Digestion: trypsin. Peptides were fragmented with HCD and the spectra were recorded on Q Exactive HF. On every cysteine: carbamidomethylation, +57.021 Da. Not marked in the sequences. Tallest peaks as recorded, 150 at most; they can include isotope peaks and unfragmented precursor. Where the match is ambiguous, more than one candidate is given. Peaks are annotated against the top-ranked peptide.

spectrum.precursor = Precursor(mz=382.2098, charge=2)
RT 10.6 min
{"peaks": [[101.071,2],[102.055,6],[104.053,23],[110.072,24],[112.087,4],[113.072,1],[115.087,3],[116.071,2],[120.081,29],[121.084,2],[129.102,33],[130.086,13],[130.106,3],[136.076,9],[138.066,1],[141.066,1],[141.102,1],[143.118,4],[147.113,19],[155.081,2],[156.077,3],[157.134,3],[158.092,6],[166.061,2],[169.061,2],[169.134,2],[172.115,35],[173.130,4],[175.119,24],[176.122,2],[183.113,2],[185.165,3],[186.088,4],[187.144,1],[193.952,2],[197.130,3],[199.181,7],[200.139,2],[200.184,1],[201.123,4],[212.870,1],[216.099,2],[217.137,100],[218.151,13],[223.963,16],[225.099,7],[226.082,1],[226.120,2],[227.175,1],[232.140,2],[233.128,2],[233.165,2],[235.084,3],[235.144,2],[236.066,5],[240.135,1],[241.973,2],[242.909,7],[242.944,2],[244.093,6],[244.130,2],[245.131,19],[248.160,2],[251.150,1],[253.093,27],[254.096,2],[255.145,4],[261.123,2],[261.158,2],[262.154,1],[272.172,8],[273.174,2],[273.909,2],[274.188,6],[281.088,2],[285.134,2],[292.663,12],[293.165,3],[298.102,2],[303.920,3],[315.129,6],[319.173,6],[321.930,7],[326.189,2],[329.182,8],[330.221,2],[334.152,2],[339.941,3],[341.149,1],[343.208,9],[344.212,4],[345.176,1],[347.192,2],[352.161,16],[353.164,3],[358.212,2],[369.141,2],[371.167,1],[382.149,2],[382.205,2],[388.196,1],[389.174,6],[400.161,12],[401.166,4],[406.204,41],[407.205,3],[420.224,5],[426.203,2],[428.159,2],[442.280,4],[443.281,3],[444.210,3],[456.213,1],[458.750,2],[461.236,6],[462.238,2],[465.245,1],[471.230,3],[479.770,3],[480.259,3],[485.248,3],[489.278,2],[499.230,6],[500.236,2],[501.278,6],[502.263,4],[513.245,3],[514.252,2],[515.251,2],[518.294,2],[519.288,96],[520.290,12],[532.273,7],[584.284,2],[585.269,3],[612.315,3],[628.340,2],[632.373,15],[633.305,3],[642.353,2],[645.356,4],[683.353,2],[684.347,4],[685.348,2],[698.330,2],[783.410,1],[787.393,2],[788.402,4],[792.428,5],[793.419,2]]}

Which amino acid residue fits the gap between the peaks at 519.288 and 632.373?
A residue mass of 113.084, that of leucine or isoleucine (L/I), matches the observed gap of 113.085.

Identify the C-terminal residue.
Arginine, i.e. R.

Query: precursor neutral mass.
Evaluating 2 × (m/z − 1.00728) gives 762.405 Da.

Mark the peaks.
175.119 (y1 +R), 262.154 (y2 +S), 319.173 (y3 +G), 406.204 (y4 +S), 519.288 (y5 +I), 632.373 (y6 +I), 245.131 (b2 +MI), 358.212 (b3 +I), 158.092 (y1-NH3), 388.196 (y4-H2O), 389.174 (y4-NH3), 501.278 (y5-H2O), 217.137 (a2), 330.221 (a3), 173.130 (int IS-CO), 183.113 (int IS-H2O), 199.181 (int II-CO), 201.123 (int IS), 227.175 (int II), 345.176 (int ISGS), 104.053 (immonium M), 112.087 (immonium R-NH3), 176.122 (y1 iso1), 200.184 (int II-CO iso1), 407.205 (y4 iso1), 520.290 (y5 iso1)

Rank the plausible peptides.
MIISGSR
Confidence: confident, 98%
Not ruled out: none

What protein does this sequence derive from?
Small ribosomal subunit protein RACK1 (ASC1, P38011), residues 121 to 127 (not unique: other genes encoding it, 1).

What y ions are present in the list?
y1, y2, y3, y4, y5 and y6.